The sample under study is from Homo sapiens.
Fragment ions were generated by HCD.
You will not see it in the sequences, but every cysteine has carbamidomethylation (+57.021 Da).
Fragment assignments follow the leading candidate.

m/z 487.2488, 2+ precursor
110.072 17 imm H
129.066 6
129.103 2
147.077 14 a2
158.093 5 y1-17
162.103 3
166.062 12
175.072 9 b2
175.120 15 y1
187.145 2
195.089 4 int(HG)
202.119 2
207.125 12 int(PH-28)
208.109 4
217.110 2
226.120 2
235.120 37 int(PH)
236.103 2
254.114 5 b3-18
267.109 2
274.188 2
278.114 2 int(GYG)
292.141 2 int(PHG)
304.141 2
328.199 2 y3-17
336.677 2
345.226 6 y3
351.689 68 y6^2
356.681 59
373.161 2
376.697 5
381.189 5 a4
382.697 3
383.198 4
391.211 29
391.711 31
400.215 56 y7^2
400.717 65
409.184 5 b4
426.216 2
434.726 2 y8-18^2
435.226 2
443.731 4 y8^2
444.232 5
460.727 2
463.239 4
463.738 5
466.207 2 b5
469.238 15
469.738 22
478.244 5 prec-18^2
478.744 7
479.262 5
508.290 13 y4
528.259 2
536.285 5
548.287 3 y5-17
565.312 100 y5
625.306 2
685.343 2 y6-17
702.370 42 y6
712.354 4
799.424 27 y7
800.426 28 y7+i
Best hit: SSPHGYGIR (secure)
PTMs: none | Elemental formula: C42H64N14O13 | Error: +5.5 ppm | Backbone bonds with an ion: 7 of 8 | Protein match: DDB1- and CUL4-associated factor 10 (DCAF10, Q5QP82) | Location: 488-496 | Measured neutral mass: 972.483 Da | Residues whose order the peaks leave open: G7-I8